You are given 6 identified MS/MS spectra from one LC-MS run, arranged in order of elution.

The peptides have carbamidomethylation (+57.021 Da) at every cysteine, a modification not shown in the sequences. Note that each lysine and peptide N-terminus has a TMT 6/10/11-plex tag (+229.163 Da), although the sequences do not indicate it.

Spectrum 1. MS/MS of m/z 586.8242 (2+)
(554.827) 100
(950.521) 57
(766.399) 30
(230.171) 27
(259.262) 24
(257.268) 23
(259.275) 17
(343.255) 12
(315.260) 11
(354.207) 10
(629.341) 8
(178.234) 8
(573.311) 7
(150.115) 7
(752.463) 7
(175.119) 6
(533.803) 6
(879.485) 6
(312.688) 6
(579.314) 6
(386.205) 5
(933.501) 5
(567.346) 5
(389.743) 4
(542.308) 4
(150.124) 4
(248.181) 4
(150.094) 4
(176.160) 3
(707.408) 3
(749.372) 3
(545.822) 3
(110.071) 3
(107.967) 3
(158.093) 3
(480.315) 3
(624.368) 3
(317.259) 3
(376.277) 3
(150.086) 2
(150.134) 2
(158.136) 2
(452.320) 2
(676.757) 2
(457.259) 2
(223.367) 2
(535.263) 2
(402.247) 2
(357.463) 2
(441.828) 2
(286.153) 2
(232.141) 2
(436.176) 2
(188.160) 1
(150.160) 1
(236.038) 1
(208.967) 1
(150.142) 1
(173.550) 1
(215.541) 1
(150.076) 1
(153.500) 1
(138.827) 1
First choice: IHSGM(ox)VAGR (fairly confident, 90%)
PTMs: oxidation on M5; Precursor mass error: +0.3 ppm; From protein: Phenolic acid decarboxylase PadC (padC, O07006)
Peak labels: 110.07 [immonium H], 158.09 [y1-NH3], 175.12 [y1], 230.17 [whole tag], 232.14 [y2], 286.15 [y3-NH3], 312.69 [b4 2+], 315.26 [a1], 343.26 [b1], 386.21 [b5 2+], 402.25 [y4], 452.32 [a2], 480.32 [b2], 542.31 [y6-CH4SO], 554.83 [precursor-CH4SO 2+], 567.35 [b3], 624.37 [b4], 629.34 [y7-CH4SO], 707.41 [b5-CH4SO], 766.40 [y8-CH4SO]

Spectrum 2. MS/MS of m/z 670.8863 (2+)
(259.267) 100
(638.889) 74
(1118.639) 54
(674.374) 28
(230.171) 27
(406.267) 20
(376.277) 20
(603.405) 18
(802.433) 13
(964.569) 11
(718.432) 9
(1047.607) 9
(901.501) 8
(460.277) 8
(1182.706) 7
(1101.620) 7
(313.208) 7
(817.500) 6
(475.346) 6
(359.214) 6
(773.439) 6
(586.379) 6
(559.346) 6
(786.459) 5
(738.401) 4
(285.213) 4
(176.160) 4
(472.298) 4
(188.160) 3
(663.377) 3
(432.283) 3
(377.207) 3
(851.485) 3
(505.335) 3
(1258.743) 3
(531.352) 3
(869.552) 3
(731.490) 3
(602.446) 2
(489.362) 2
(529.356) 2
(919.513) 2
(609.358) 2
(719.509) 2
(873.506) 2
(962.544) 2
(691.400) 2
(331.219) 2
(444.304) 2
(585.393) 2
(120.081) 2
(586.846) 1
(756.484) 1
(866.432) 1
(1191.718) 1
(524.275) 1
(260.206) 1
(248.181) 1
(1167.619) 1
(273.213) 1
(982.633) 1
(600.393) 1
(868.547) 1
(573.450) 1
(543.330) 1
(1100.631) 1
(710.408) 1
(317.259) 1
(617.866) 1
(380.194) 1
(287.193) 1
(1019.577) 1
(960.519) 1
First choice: M(ox)FVDQVK (fairly confident, 90%)
PTMs: oxidation on M1; Precursor mass error: +0.4 ppm; From protein: GTPase Obg (obg, P20964)
Peak labels: 120.08 [immonium F], 230.17 [whole tag], 376.28 [y1], 377.21 [b1], 460.28 [b2-CH4SO], 475.35 [y2], 524.28 [b2], 559.35 [b3-CH4SO], 585.39 [y3-H2O], 586.38 [y3-NH3], 603.41 [y3], 638.89 [precursor-CH4SO 2+], 674.37 [b4-CH4SO], 718.43 [y4], 802.43 [b5-CH4SO], 817.50 [y5], 866.43 [b5], 901.50 [b6-CH4SO], 964.57 [y6]

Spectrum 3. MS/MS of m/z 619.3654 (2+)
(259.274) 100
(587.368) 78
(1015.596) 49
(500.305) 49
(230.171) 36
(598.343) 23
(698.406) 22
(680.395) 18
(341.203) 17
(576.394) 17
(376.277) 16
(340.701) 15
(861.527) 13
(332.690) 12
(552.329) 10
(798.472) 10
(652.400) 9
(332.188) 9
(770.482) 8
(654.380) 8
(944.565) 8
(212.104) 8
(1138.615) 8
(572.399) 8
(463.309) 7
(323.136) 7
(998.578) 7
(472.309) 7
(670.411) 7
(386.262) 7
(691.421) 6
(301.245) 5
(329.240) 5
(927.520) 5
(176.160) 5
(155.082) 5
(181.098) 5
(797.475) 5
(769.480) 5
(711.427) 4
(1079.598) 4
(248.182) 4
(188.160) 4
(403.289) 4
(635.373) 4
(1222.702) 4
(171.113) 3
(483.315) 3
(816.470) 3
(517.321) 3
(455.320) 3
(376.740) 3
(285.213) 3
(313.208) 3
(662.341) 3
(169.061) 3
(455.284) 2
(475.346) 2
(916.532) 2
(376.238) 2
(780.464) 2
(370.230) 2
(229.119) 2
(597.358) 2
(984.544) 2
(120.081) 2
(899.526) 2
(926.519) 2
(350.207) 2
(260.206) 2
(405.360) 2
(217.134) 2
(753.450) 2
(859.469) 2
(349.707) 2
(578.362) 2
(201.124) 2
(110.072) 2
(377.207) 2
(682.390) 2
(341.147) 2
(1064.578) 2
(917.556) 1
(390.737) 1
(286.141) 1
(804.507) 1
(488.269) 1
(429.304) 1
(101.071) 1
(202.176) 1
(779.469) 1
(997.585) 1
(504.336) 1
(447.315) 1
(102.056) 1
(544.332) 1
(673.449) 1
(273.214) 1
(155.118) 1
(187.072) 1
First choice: M(ox)GLDLSK (fairly confident, 90%)
PTMs: oxidation on M1; Precursor mass error: +0.7 ppm; From protein: Fructose-1,6-bisphosphatase class 2 (glpX, Q03224)
Peak labels: 230.17 [whole tag], 370.23 [b2-CH4SO], 376.28 [y1], 377.21 [b1], 463.31 [y2], 483.32 [b3-CH4SO], 576.39 [y3], 587.37 [precursor-CH4SO 2+], 598.34 [b4-CH4SO], 662.34 [b4], 691.42 [y4], 711.43 [b5-CH4SO], 804.51 [y5], 861.53 [y6]

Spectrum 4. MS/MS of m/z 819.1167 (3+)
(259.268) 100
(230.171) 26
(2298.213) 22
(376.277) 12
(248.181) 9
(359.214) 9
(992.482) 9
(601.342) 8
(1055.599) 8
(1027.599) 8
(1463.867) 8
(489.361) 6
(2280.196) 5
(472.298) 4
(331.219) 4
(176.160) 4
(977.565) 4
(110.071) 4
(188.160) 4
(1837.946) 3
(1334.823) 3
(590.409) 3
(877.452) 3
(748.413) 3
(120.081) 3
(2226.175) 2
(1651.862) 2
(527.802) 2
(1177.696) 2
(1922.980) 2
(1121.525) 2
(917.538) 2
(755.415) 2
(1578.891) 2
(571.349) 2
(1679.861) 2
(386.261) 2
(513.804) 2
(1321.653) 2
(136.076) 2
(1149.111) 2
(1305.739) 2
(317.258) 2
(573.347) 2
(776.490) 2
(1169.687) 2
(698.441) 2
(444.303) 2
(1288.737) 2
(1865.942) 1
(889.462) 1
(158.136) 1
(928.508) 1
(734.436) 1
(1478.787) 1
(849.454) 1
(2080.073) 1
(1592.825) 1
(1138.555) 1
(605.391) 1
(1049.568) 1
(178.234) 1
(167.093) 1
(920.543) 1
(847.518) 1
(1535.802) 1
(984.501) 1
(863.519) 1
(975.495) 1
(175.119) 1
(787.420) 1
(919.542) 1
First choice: ELEFEDEKGGSWTLK (confident, 99%)
PTMs: only the fixed ones; Precursor mass error: +1.3 ppm; From protein: Uncharacterized protein YpeP (ypeP, P54164)
Peak labels: 120.08 [immonium F], 230.17 [whole tag], 331.22 [a1], 359.21 [b1], 376.28 [y1], 444.30 [a2], 472.30 [b2], 489.36 [y2], 573.35 [a3], 590.41 [y3], 601.34 [b3], 748.41 [b4], 776.49 [y4], 849.45 [a5], 863.52 [y5], 877.45 [b5], 920.54 [y6], 977.57 [y7], 992.48 [b6], 1121.53 [b7], 1334.82 [y8], 1463.87 [y9], 1478.79 [b8], 1535.80 [b9], 1578.89 [y10], 1592.83 [b10], 1651.86 [a11], 1679.86 [b11], 1837.95 [a12], 1865.94 [b12], 2080.07 [b14]

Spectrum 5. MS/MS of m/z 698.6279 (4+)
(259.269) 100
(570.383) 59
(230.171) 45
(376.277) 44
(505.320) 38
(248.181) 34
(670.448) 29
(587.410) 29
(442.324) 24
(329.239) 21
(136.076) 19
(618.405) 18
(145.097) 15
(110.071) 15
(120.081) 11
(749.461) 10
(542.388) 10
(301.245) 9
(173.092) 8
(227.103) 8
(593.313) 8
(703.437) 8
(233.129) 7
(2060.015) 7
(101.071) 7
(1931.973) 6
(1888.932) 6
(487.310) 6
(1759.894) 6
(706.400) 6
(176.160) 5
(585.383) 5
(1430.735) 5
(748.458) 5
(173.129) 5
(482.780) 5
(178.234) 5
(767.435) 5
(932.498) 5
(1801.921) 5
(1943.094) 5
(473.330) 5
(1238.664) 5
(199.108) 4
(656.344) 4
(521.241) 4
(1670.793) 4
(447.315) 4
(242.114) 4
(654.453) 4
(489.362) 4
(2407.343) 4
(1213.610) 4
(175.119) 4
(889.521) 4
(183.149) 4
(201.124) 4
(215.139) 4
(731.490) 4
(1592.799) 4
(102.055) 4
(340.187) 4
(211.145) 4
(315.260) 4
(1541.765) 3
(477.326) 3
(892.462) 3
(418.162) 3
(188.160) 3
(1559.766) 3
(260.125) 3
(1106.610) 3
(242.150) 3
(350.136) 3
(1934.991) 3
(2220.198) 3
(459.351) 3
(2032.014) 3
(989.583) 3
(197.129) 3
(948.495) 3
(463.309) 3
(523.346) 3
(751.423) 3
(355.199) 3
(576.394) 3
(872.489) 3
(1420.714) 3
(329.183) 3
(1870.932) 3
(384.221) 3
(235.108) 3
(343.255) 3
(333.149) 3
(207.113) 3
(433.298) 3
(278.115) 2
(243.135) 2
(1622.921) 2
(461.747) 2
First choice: TASLQAFEHQSYPLEELIEK (fairly confident, 90%)
PTMs: only the fixed ones; Precursor mass error: -0.7 ppm; From protein: Surfactin synthase subunit 2 (srfAB, Q04747)
Peak labels: 101.07 [immonium Q], 102.06 [immonium E], 110.07 [immonium H], 120.08 [immonium F], 136.08 [immonium Y], 230.17 [whole tag], 376.28 [y1], 487.31 [y2-H2O], 505.32 [y2], 618.41 [y3], 731.49 [y4], 989.58 [y6], 1592.80 [b12], 1931.97 [b15]

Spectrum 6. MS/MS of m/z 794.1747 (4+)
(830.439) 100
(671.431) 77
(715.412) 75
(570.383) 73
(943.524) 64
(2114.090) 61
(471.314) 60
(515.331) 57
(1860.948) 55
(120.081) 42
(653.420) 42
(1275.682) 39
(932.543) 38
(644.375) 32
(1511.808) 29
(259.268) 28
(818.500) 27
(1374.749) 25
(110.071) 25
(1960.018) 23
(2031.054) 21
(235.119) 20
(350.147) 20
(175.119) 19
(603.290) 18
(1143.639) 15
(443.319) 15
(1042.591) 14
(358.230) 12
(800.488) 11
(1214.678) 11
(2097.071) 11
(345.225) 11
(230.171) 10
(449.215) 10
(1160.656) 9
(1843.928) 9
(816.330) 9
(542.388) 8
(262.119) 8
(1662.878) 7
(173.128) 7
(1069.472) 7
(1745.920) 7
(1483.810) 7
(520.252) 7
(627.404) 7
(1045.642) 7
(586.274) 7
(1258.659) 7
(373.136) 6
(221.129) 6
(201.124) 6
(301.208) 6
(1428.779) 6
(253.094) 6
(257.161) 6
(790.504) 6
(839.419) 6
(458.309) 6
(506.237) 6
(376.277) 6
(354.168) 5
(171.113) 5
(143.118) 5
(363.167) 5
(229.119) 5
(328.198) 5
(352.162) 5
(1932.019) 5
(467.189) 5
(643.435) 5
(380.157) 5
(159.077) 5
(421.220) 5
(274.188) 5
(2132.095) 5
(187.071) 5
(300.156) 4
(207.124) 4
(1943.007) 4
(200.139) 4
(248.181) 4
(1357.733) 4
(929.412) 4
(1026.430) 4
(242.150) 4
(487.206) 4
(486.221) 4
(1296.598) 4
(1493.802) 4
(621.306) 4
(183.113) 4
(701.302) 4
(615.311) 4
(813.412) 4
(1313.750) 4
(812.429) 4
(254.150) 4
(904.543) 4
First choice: AGLVTFNLDDVHPHDVATVLDAEGIAVR (confident, 99%)
PTMs: only the fixed ones; Precursor mass error: -0.7 ppm; From protein: Cysteine desulfurase SufS (sufS, O32164)
Peak labels: 110.07 [immonium H], 120.08 [immonium F], 143.12 [internal GL-CO], 159.08 [internal DA-CO], 171.11 [internal GL], 173.13 [internal VT-CO], 175.12 [y1], 183.11 [internal VT-H2O], 187.07 [internal DA], 201.12 [internal VT], 207.12 [internal HP-CO], 229.12 [internal LD], 230.17 [whole tag], 235.12 [internal HP], 242.15 [internal GIA], 253.09 [internal HD], 257.16 [y2-NH3], 262.12 [internal FN], 274.19 [y2], 300.16 [internal LDA], 301.21 [b1], 328.20 [y3-NH3], 345.23 [y3], 350.15 [internal PHD], 352.16 [internal DVH], 358.23 [b2], 363.17 [internal TFN], 373.14 [internal DAEG], 443.32 [a3], 449.22 [internal DVHP], 458.31 [y4], 467.19 [internal DDVH], 471.31 [b3], 487.21 [internal HPHD], 515.33 [y5], 520.25 [internal PHDVA], 542.39 [a4], 570.38 [b4], 643.44 [a5], 644.38 [y6], 653.42 [b5-H2O], 671.43 [b5], 715.41 [y7], 790.50 [a6], 800.49 [b6-H2O], 812.43 [y8-H2O], 813.41 [y8-NH3], 818.50 [b6], 830.44 [y8], 904.54 [a7], 932.54 [b7], 943.52 [y9], 1042.59 [y10], 1143.64 [y11], 1160.66 [b9], 1214.68 [y12], 1258.66 [b10-NH3], 1275.68 [b10], 1313.75 [y13], 1357.73 [b11-NH3], 1374.75 [b11], 1428.78 [y14], 1483.81 [a12], 1493.80 [b12-H2O], 1511.81 [b12], 1662.88 [y16], 1745.92 [b14], 1843.93 [b15-NH3], 1860.95 [b15], 1932.02 [a16], 1943.01 [b16-NH3], 1960.02 [b16], 2031.05 [b17], 2114.09 [b18-H2O], 2132.10 [b18]

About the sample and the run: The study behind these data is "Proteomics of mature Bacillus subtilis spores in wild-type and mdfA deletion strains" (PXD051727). Sample species: Bacillus subtilis PY79. The sample: strain: PY79; material: mature spores; extract: high pH reversed-phase peptide fraction; fraction: 4. The peptides come from proteins digested with trypsin. Mass spectrometer: Orbitrap Fusion.